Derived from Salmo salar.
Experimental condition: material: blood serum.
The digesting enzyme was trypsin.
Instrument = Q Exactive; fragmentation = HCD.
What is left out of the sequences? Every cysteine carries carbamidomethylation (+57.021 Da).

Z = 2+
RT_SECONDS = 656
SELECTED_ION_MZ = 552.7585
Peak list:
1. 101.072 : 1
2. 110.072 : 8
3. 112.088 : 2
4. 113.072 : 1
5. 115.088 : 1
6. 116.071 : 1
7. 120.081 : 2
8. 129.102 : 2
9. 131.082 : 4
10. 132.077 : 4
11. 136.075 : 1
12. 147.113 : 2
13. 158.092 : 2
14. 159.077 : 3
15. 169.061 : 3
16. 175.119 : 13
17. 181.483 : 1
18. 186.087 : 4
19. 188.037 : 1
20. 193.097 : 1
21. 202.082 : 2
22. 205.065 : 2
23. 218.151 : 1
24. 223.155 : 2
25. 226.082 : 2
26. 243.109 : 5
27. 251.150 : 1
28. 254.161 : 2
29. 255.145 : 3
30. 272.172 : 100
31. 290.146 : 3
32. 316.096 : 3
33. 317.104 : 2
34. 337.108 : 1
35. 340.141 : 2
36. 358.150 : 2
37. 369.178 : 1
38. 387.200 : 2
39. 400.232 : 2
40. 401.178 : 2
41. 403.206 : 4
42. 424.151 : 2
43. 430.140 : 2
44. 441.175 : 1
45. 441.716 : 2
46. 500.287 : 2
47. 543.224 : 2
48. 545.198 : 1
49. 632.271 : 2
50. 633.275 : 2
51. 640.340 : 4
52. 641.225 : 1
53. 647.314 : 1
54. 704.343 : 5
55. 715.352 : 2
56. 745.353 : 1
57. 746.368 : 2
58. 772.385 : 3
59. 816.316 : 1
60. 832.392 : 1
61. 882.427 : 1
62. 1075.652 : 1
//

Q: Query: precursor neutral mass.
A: 1103.502 Da, i.e. (m/z − 1.00728) × 2.

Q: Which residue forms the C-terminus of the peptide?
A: That is arginine (R).

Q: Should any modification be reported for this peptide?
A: Yes. Reportable: oxidation on M6.

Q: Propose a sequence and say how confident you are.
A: {"ASNQGM[Oxidation]IDPR": "firm, 99%"}

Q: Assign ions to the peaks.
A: 272.172 -> y2, 175.119 -> y1, 704.343 -> y6, 243.109 -> int(NQ), 640.340 -> y6-CH4SO, 186.087 -> int(QG), 131.082 -> a2, 159.077 -> b2, 255.145 -> y2-NH3, 202.082 -> int(SN), 254.161 -> y2-H2O, 205.065 -> int(GM[Oxidation]), 112.088 -> immonium R-NH3, 401.178 -> b4, 387.200 -> y3, 158.092 -> y1-NH3, 500.287 -> y4, 816.316 -> b8-NH3, 441.175 -> b5-NH3, 101.072 -> immonium Q, 832.392 -> y7, 647.314 -> y5

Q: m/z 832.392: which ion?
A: That's y7 at m/z 832.392, in other words the last 7 residues (QGMIDPR), charge 1+.